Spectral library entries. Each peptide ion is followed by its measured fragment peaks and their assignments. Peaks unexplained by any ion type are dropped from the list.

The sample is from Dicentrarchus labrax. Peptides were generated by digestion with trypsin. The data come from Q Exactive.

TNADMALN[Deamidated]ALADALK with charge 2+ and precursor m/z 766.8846
816.445	100 "y8"
216.098	80 "b2"
929.529	67 "y9"
1000.566	41 "y10"
701.418	40 "y7"
402.162	28 "b4"
287.135	23 "b3"
517.299	21 "y5"
147.113	21 "y1"
630.381	19 "y6"
385.135	18 "b4-NH3"
446.261	18 "y4"
331.234	17 "y3"
371.193	15 "internal ALN[Deamidated]A"
300.155	15 "internal ALN[Deamidated]"
1131.609	14 "y11"
129.102	14 "y1-H2O"
318.112	13 "internal ADM"
270.108	13 "b3-NH3"
301.114	13 "internal NAD"
1246.635	13 "y12"
186.087	12 "internal NA"
604.237	11 "b6"
258.109	11 "internal ADA"
199.071	11 "b2-NH3"
130.086	10 "y1-NH3"
1317.670	9 "y13"
260.197	8 "y2"
587.214	7 "b6-NH3"
198.087	7 "b2-H2O"
911.516	7 "y9-H2O"
187.071	7 "internal AD"
389.148	7 "internal ADMA"
586.227	6 "b6-H2O"
799.423	6 "y8-NH3"
516.176	6 "b5-NH3"
Probability correct: 99%

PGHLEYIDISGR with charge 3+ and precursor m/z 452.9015
547.283	100 "y5"
136.076	63 "imm. Y"
432.256	53 "y4"
319.172	48 "y3"
697.329	38 "b6"
534.266	34 "b5"
110.072	31 "imm. H"
292.140	25 "b3"
201.123	23 "internal IS"
175.119	20 "y1"
158.092	18 "y1-NH3"
405.224	13 "b4"
302.145	13 "y3-NH3"
102.055	10 "imm. E"
660.367	10 "y6"
669.331	9 "a6"
377.229	8 "a4"
251.150	8 "internal HL"
267.636	8 "b5^2"
232.141	8 "y2"
516.255	7 "b5-H2O"
506.274	7 "a5"
229.118	7 "internal ID"
529.275	7 "y5-H2O"
679.318	6 "b6-H2O"
925.448	6 "b8"
215.114	5 "y2-NH3"
195.087	5 "internal GH"
823.428	5 "y7"
Probability correct: 99%

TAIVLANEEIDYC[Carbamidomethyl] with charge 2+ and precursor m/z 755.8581
179.048	100 "y1"
136.076	38 "imm. Y"
342.111	32 "y2"
286.176	32 "b3"
133.043	21 "imm. C(cam)"
173.092	16 "b2"
385.244	15 "b4"
244.093	10 "internal NE"
373.135	8 "internal NEE"
145.097	8 "a2"
367.233	8 "b4-H2O"
213.160	7 "internal IV"
185.165	7 "internal IV-CO"
569.364	6 "b6"
186.087	5 "internal AN"
229.118	5 "internal ID"
498.328	5 "b5"
444.172	5 "internal ANEE"
284.196	5 "internal AIV"
812.446	5 "b8"
439.126	4 "y3-H2O"
551.356	4 "b6-H2O"
201.123	3 "internal ID-CO"
299.171	3 "internal LAN"
268.165	3 "b3-H2O"
315.129	3 "internal ANE"
Probability correct: 99%